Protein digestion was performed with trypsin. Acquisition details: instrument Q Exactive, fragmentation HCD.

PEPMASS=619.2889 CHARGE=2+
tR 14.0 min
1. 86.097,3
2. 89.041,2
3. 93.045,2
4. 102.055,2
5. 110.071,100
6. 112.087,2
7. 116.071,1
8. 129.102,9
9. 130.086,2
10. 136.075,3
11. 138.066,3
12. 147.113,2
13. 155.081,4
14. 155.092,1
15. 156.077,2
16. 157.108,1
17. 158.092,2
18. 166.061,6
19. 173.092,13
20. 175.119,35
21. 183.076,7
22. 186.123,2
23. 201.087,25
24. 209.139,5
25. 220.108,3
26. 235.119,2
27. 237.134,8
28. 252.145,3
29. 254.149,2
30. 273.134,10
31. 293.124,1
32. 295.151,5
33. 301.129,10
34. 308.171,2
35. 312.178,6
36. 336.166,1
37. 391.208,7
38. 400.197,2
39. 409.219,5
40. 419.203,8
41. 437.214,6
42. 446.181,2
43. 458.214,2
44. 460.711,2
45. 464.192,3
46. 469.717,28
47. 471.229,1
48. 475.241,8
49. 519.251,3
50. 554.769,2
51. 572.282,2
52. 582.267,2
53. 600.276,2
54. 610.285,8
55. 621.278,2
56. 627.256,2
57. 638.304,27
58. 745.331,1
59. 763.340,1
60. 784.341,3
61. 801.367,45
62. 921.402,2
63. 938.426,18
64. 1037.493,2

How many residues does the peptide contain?
The peptide has 9 residues.

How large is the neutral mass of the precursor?
Taking the proton mass 1.00728 off the m/z and then multiplying by 2 gives 1236.563 Da.

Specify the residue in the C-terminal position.
Arginine (R)

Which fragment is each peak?
102.055 a1
110.071 immonium H
112.087 immonium R-NH3
136.075 immonium Y
157.108 y1-H2O
158.092 y1-NH3
173.092 a2
175.119 y1
183.076 b2-H2O
201.087 b2
209.139 internal VH-CO
237.134 internal VH
273.134 internal HY-CO
295.151 y2-NH3
301.129 internal HY
308.171 internal AVH
312.178 y2
400.197 internal VHY
409.219 a4
419.203 b4-H2O
437.214 b4
458.214 y3-NH3
464.192 internal HYY
469.717 y6++
475.241 y3
519.251 y7++
554.769 y8++
572.282 a5
582.267 b5-H2O
600.276 b5
610.285 precursor-H2O++
621.278 y4-NH3
627.256 internal HYYY
638.304 y4
745.331 b6-H2O
763.340 b6
784.341 y5-NH3
801.367 y5
921.402 y6-NH3
938.426 y6
1037.493 y7

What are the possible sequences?
EAVHYYYHR - 0.90

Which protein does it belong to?
Glycogen synthase (glgA, A3DC42, Acetivibrio thermocellus), residues 438 to 446.

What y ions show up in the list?
y1, y2, y3, y4, y5, y6, y7 and y8.